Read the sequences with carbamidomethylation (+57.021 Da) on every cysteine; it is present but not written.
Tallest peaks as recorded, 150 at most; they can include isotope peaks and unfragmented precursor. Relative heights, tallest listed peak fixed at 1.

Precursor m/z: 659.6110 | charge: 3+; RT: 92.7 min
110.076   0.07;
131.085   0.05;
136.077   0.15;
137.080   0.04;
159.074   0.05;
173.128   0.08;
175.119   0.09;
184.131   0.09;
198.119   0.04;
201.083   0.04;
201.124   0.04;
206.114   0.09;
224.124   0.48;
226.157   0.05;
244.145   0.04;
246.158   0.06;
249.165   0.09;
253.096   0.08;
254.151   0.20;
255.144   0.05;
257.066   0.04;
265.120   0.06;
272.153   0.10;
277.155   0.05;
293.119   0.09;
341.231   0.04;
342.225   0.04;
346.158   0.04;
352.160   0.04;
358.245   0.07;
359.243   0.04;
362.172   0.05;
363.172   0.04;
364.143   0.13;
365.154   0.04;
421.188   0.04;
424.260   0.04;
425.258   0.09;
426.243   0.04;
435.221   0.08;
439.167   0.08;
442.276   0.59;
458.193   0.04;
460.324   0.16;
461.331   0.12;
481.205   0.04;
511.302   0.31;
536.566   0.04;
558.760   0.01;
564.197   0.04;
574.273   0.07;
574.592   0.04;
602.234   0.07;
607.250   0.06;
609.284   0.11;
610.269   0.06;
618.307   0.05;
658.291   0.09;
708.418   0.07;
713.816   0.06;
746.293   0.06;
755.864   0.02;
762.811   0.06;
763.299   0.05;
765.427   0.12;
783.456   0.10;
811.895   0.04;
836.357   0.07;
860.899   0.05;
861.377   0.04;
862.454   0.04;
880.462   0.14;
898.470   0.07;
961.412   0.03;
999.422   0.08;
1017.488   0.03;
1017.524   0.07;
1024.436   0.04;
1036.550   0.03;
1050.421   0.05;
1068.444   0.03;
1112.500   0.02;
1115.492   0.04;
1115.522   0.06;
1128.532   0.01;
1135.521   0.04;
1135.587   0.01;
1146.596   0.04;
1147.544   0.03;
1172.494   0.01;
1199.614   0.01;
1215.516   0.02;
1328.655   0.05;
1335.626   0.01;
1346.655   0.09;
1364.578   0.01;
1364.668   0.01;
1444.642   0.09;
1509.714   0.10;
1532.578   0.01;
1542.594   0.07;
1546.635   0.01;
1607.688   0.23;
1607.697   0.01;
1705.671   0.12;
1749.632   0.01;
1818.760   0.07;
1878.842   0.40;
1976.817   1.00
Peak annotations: a2 at 131.085; immonium Y at 136.077; immonium Y isotope at 137.080; b2 at 159.074; y1 at 175.119; y2 at 246.158; b3-H2O at 254.151; y4-NH3 at 425.258; b4 at 435.221; y4 at 442.276; y8++ at 481.205; y5-H3PO4 at 511.302; y10++ at 607.250; y5 at 609.284; y13-H2O++ at 762.811; y13-NH3++ at 763.299; y15-H3PO4++ at 860.899; y8 at 961.412; y10-H3PO4 at 1115.492; y13-H3PO4 at 1444.642; y13 at 1542.594; y14-H3PO4 at 1607.688; y14 at 1705.671; y15 at 1818.760; parent at 1976.817
ID: ASLYEAEHDGS[Phospho]KS[Phospho]PVAR, probability 0.50; ASLY[Phospho]EAEHDGSKS[Phospho]PVAR, probability 0.45
Observed mass: 1975.811 Da

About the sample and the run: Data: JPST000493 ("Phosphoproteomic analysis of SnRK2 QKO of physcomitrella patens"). Recorded for this sample: organism: Physcomitrella patens. Proteins were cut into peptides with trypsin. MS instrument: TripleTOF 5600.